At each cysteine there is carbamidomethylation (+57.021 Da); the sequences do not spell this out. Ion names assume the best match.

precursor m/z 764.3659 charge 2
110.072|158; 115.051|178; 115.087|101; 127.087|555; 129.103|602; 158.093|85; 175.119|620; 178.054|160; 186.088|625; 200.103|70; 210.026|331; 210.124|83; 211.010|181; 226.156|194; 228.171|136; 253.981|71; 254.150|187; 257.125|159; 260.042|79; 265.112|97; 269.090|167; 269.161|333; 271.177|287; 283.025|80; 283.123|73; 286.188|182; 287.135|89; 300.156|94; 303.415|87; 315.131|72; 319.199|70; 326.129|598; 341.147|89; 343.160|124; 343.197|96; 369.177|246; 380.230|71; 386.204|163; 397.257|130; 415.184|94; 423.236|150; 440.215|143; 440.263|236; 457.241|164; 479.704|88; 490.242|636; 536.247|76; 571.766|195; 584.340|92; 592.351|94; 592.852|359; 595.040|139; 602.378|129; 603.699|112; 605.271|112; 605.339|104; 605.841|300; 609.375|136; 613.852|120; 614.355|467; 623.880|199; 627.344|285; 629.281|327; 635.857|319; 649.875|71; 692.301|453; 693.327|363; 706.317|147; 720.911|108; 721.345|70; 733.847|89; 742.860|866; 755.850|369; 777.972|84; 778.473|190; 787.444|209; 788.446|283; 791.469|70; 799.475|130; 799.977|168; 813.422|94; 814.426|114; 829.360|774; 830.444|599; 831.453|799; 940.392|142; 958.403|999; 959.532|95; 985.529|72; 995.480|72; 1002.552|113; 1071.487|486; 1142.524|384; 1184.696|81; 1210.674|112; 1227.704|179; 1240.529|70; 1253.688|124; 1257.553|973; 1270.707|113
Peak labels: 958.403 is y7; 1257.553 is y10; 829.360 is y6; 490.242 is y3; 175.119 is y1; 1071.487 is y8; 692.301 is y5; 1142.524 is y9; 755.850 is parent-NH3++; 693.327 is y11++; 629.281 is y10++; 271.177 is b2; 369.177 is b3-NH3; 571.766 is y9++; 254.150 is b2-NH3; 457.241 is b4; 386.204 is b3; 110.072 is immonium H; 440.215 is b4-NH3; 940.392 is y7-H2O; 605.271 is y4; 115.087 is a1; 300.156 is int(DAI); 415.184 is y6++; 287.135 is y2-NH3; 479.704 is y7++; 158.093 is y1-NH3; 536.247 is y8++; 1240.529 is y10-NH3
Proposed peptide: [+43.0058]-VKDAIEHSDWER (likely); or VK[+43.0058]DAIEHSDWER (long shot)
Taxon: Candidatus Nitrospira

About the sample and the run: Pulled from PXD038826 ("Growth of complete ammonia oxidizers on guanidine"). The biological material was derived from Candidatus Nitrospira inopinata. Digestion protease: trypsin. The measurements used Q Exactive HF as the mass spectrometer and HCD for fragmentation.